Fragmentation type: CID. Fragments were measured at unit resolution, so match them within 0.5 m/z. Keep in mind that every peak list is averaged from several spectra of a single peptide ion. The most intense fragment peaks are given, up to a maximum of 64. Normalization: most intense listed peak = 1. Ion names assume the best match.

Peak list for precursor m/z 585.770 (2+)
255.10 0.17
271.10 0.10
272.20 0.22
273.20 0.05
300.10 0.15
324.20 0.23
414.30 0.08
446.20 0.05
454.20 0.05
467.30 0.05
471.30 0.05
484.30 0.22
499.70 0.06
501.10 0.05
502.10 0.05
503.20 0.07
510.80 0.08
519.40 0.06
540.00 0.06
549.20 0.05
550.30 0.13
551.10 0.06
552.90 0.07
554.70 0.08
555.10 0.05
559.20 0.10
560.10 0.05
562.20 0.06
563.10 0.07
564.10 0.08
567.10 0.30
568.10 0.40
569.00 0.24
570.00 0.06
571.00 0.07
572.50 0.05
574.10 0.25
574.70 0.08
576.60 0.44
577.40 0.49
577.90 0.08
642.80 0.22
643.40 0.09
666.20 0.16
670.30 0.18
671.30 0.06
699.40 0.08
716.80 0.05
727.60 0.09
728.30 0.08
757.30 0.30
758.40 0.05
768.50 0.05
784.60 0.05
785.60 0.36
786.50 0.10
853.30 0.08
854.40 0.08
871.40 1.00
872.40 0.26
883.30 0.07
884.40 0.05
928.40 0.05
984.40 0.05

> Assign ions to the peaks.
mz,ion
271.10,y2
484.30,y4
670.30,y5
757.30,y6
871.40,y7
984.40,y8
300.10,b2
414.30,b3
853.30,y7-H2O
854.40,y7-NH3
272.20,a2
576.60,precursor-H2O++
671.30,y5 M+1
758.40,y6 M+1
872.40,y7 M+1

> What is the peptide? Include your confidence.
1. WLNSWNVHD | secure